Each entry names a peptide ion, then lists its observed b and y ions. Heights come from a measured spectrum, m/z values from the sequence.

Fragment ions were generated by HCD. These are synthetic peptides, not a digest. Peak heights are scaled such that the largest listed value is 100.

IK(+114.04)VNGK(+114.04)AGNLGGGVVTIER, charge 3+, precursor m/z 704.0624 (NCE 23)
175.119 5 y1
304.162 7 y2
356.229 16 b2
455.298 13 b3
470.272 9 b7++
498.783 5 b8++
518.293 15 y4
555.804 19 b9++
569.341 8 b4
586.325 6 y12++
612.346 50 b10++
617.362 29 y5
621.844 5 y13++
640.857 18 b11++
669.368 6 b12++
742.913 5 y14++
747.413 14 b14++
771.423 5 y15++
773.452 13 y7
796.947 5 b15++
828.445 17 y16++
830.473 24 y8
877.979 40 y17++
887.495 100 y9
939.537 4 b7
996.559 6 b8
1000.579 18 y10
1171.643 6 y12

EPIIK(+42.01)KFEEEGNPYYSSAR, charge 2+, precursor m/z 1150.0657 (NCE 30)
175.119 14 y1
227.103 4 b2
246.156 7 y2
333.188 8 y3
340.187 24 b3
420.220 40 y4
453.271 21 b4
583.283 28 y5
623.376 27 b5
751.471 6 b6
838.881 20 y14++
843.400 98 y7
898.540 14 b7
923.934 24 y15++
957.442 13 y8
980.476 28 y16++
1014.464 66 y9
1027.582 8 b8
1037.018 6 y17++
1085.544 22 y18++
1143.506 39 y10
1156.625 7 b9
1272.549 42 y11
1401.592 52 y12
1548.660 100 y13
1676.755 55 y14
1846.861 18 y15

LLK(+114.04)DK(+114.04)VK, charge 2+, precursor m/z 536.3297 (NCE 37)
147.113 24 y1
227.175 21 b2
246.181 15 y2
469.313 18 b3
479.788 30 y6++
488.319 34 y3
603.346 84 y4
845.484 100 y5
958.568 42 y6

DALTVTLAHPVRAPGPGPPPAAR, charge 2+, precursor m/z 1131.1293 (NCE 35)
175.119 57 y1
187.071 5 b2
246.156 4 y2
300.155 12 b3
401.203 21 b4
494.272 7 y11++
500.271 5 b5
511.299 3 y5
601.319 11 b6
608.352 19 y6
670.383 15 y14++
714.403 4 b7
738.913 20 y15++
762.426 9 y8
774.431 8 y16++
785.440 6 b8
819.447 4 y9
827.457 5 b17++
830.973 7 y17++
881.497 6 y18++
916.500 30 y10
922.499 17 b9
931.031 5 y19++
973.036 4 b20++
987.537 18 y11
1038.097 5 y21++
1044.073 7 b22++
1073.616 100 y22++
1274.722 7 b12
1339.759 8 y14

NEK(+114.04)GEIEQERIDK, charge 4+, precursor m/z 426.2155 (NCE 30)
147.113 31 y1
243.619 4 b3++
244.093 17 b2
262.140 18 y2
266.166 5 y4++
330.687 6 y5++
344.189 6 y8+++
375.224 5 y3
394.717 26 y6++
459.238 87 y7++
480.907 1 b11+++
486.923 5 y11+++
515.780 76 y8++
529.937 7 y12+++
531.325 13 y4
580.301 14 y9++
608.812 100 y10++
660.367 22 y5
672.295 7 b5
788.426 32 y6
917.469 32 y7
1030.553 6 y8
1216.617 3 y10

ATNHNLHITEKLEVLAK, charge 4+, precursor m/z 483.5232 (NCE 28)
147.113 54 y1
173.092 34 b2
215.655 2 y4++
218.150 45 y2
331.234 32 y3
336.718 12 y6++
394.694 57 b7++
400.766 12 y7++
424.194 3 b4
427.591 16 y11+++
430.302 57 y4
451.236 18 b8++
458.249 18 b12+++
465.287 7 y8++
501.263 13 b13+++
501.759 14 b9++
503.300 13 y13+++
515.811 68 y9++
534.286 16 b14+++
538.237 15 b5
548.986 71 y14+++
559.345 68 y5
566.281 25 b10++
571.981 10 b15+++
572.353 62 y10++
587.000 100 y15+++
595.660 7 b16+++
620.683 38 y16+++
630.328 24 b11++
640.882 16 y11++
651.321 29 b6
672.429 34 y6
686.870 12 b12++
751.392 17 b13++
754.446 16 y13++
788.380 20 b7
800.524 15 y7
800.926 13 b14++
822.975 7 y14++
857.468 4 b15++
901.464 11 b8
929.567 11 y8
1030.614 16 y9

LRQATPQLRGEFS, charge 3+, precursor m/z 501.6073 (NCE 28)
106.050 39 y1
235.148 3 b4++
253.118 11 y2
270.192 3 b2
285.672 13 b5++
334.198 3 b6++
398.251 4 b3
467.243 47 y8++
469.288 13 b4
532.820 6 b9++
570.336 41 b5
595.283 7 y5
625.852 100 b11++
695.365 2 y12++
699.386 77 b12++
708.367 18 y6
795.447 2 b7
836.426 8 y7
933.479 20 y8

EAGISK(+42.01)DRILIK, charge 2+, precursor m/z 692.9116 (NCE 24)
147.113 80 y1
201.087 5 b2
258.108 12 b3
260.197 51 y2
371.193 13 b4
373.281 6 y3
506.775 13 b9++
507.819 8 y8++
563.317 46 b10++
564.361 7 y9++
592.872 70 y10++
619.859 32 b11++
628.390 71 y11++
642.466 40 y5
743.357 32 b7
757.493 11 y6
1012.542 38 b9
1014.631 76 y8
1125.626 100 b10
1184.736 12 y10
1238.710 93 b11

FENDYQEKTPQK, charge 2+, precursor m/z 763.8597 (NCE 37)
147.113 15 y1
275.171 13 y2
277.118 51 b2
372.224 100 y3
391.161 8 b3
473.272 32 y4
506.188 19 b4
511.269 3 y8++
568.783 3 y9++
601.367 14 y5
625.804 3 y10++
669.251 5 b5
690.326 1 y11++
730.409 16 y6
797.310 2 b6
858.468 10 y7
926.353 2 b7
1021.531 10 y8
1136.558 5 y9
1155.495 6 b9
1250.601 7 y10

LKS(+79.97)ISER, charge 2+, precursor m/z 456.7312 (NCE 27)
175.119 18 y1
242.186 63 b2
304.162 6 y2
391.194 42 y3
400.189 79 y6++
409.185 4 b3
504.278 54 y4
671.276 100 y5
799.371 5 y6